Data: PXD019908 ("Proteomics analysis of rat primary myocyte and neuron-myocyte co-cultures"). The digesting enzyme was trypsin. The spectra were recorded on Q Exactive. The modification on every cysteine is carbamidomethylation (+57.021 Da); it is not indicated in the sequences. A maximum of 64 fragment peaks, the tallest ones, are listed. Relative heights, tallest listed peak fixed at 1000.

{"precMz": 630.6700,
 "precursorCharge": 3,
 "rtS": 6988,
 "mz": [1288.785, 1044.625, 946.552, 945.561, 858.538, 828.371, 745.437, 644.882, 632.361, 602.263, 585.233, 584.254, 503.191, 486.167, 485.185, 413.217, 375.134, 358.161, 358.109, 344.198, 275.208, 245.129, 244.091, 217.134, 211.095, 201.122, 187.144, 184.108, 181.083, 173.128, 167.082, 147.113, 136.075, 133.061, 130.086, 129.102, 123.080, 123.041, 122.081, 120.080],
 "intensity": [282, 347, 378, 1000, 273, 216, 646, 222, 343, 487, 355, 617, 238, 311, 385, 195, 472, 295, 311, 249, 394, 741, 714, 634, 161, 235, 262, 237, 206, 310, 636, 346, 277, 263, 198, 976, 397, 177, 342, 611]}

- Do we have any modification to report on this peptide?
  Nope.

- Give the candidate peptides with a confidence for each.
  QMDQVPFVSLIEDLKK
Estimated probability: 99%
Could also be: none in contention

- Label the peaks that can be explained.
  120.080: immonium F | 129.102: y1-18 | 130.086: y1-17 | 147.113: y1 | 173.128: int(SL-28) | 201.122: int(SL) | 217.134: int(PF-28) | 244.091: int(DQ) | 245.129: int(PF) | 275.208: y2 | 344.198: int(VPF) | 358.109: b3-17 | 358.161: int(IED) | 375.134: b3 | 485.185: b4-18 | 486.167: b4-17 | 503.191: b4 | 584.254: b5-18 | 585.233: b5-17 | 602.263: b5 | 632.361: y5 | 644.882: y11(2+) | 745.437: y6 | 828.371: b7-18 | 858.538: y7 | 945.561: y8 | 1044.625: y9

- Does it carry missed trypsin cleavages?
  1 in total, after K15.

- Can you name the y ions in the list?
  y1, y2, y5, y6, y7, y8, y9 and y11.